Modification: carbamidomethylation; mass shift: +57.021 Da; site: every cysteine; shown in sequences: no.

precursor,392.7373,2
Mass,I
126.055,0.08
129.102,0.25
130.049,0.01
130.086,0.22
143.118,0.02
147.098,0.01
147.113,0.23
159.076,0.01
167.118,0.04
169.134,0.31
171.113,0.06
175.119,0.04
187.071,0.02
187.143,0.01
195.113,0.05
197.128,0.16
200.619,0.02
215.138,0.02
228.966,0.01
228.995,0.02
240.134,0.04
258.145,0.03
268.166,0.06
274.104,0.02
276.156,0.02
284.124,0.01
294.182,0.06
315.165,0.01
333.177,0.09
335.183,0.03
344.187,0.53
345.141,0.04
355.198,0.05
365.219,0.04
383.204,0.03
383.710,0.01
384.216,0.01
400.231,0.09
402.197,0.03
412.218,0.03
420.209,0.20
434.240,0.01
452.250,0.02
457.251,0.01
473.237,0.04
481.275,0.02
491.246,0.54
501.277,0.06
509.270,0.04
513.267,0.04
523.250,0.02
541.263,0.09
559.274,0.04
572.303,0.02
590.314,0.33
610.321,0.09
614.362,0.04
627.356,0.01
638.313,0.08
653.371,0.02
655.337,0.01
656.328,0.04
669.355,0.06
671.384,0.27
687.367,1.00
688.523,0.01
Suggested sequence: IGLTPQR (0.80)
Fragment annotation: 175.119 is y1; 400.231 is y3; 501.277 is y4; 614.362 is y5; 671.384 is y6; 171.113 is b2; 383.204 is y3-NH3; 653.371 is y6-H2O; 143.118 is a2

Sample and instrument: Sample conditions: organism: Metallosphaera javensis; material: whole cells; treatment: none (host monoculture). For digestion, trypsin was used. Fragmentation by HCD; spectra measured on Orbitrap Exploris 480.